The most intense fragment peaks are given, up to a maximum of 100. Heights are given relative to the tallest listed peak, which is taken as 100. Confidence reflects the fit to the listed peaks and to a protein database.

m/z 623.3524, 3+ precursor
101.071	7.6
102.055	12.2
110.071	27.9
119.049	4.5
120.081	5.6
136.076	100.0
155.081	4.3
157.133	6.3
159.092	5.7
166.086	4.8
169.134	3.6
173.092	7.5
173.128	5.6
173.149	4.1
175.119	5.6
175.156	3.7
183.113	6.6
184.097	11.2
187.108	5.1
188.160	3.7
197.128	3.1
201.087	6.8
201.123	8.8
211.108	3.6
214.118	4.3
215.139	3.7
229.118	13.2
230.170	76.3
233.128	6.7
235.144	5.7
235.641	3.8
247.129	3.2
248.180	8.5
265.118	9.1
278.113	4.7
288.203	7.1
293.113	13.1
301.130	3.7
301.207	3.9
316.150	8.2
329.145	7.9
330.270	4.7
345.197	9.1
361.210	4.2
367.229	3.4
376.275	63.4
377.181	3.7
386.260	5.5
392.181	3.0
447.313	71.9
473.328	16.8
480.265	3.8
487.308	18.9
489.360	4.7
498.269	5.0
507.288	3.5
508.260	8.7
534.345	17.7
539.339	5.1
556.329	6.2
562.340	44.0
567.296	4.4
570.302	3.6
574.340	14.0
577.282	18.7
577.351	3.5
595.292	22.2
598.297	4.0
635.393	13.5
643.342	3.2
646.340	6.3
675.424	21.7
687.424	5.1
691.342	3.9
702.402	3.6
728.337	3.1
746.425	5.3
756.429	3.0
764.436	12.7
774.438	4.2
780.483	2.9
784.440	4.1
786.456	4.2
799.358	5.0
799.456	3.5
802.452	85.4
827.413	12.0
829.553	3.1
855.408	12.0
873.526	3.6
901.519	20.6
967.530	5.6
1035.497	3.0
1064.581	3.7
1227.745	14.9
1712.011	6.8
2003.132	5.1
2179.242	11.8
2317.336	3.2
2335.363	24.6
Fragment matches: 136.076 is Imm-Y, 802.452 is b5, 230.170 is tag ion, 447.313 is y2, 376.275 is y1, 562.340 is y3, 675.424 is y4, 901.519 is b6, 487.308 is b2, 574.340 is b3, 229.118 is LD internal, 293.113 is YE internal, 102.055 is Imm-E, 265.118 is YE-CO internal, 201.123 is SL internal, 316.150 is SLD internal, 183.113 is SL-H2O internal, 556.329 is b3-H2O, 967.530 is y6, 173.128 is SL-CO internal, 687.424 is b4, 330.270 is a1, 786.456 is y5-H2O, 784.440 is b5-H2O, 1064.581 is b7, 873.526 is a6, 392.181 is VYE internal
Sequences that fit:
1) K[TMT6plex]ESLDVYELDAK[TMT6plex]: 0.98
PTMs: a TMT 6/10/11-plex tag on K1 and a TMT 6/10/11-plex tag on K12
Elemental formula: C78[13C]8H140N16[15N]2O27
Monoisotopic mass: 1867.0344 Da
Mass error: +0.5 ppm
Share of listed intensity explained: 56%
Bond coverage: 10 of 11
Precursor neutral mass: 1867.035 Da
Residues whose order the peaks leave open: K1-E2

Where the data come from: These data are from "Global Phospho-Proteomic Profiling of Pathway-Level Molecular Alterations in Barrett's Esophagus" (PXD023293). organism=Homo sapiens. Recorded for this sample: material: esophageal biopsy; multiplexed: Barrett's esophagus, paired adjacent normal and non-Barrett's control biopsies. The enzyme used for digestion was trypsin. Source instrument: Q Exactive HF-X. Processing: isotope clusters collapsed and converted to charge 1; other peaks left as measured.